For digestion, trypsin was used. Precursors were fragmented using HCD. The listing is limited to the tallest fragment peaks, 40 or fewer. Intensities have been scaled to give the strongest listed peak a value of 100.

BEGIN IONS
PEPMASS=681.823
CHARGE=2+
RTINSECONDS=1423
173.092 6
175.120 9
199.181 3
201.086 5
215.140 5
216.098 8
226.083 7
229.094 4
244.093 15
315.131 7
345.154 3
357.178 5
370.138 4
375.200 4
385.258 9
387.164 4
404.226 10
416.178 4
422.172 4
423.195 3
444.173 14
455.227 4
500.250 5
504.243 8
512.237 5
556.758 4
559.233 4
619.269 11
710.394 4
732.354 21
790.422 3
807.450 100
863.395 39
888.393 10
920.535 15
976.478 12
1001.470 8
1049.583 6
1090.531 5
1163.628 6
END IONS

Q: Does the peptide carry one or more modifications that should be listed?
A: None.

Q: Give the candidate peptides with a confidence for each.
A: ASNNLMLDEAER
Confidence in the match: near certain

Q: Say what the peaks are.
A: [(863.395, "y7"), (732.354, "y6"), (976.478, "y8"), (619.269, "y5"), (175.120, "y1"), (504.243, "y4"), (1090.531, "y9"), (500.250, "b5"), (387.164, "b4"), (375.200, "y3"), (370.138, "b4-NH3"), (423.195, "y7-H2O++")]

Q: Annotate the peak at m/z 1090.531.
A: What appears at m/z 1090.531 is y9, namely the last 9 residues (NLMLDEAER), charge 1+.